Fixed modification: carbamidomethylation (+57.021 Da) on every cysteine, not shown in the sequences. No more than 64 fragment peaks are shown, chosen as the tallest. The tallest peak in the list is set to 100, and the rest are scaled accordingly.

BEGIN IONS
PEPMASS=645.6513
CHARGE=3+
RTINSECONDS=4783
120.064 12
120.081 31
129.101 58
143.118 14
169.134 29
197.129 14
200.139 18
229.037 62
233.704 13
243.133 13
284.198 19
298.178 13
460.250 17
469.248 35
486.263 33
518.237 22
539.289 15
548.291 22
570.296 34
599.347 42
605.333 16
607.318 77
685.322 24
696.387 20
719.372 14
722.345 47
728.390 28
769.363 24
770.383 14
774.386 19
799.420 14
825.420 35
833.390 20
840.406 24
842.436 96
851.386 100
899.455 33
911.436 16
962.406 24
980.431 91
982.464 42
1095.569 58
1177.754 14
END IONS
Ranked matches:
* KAGTQIENIEEDFRDGL, probability 99%
Modified residues: none; Precursor error: -3.1 ppm; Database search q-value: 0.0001; Protein match: Alpha-actinin-1 (ACTN1, P12814); Position in protein: 47-63; Organism: Homo sapiens; Observed mass: 1933.932 Da
Peak identities: 120.081 (b3-H2O++), 200.139 (b2+), 243.133 (internal IE), 460.250 (y4+), 486.263 (b5+), 599.347 (b6+), 607.318 (y5+), 722.345 (y6+), 728.390 (b7+), 842.436 (b8+), 851.386 (y7+), 980.431 (y8+)

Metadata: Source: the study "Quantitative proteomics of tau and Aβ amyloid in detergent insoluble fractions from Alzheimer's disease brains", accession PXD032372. Sample organism: Homo sapiens. Cleavage enzyme: Lys-N. Instrument used: Orbitrap Eclipse. Fragmentation used: HCD.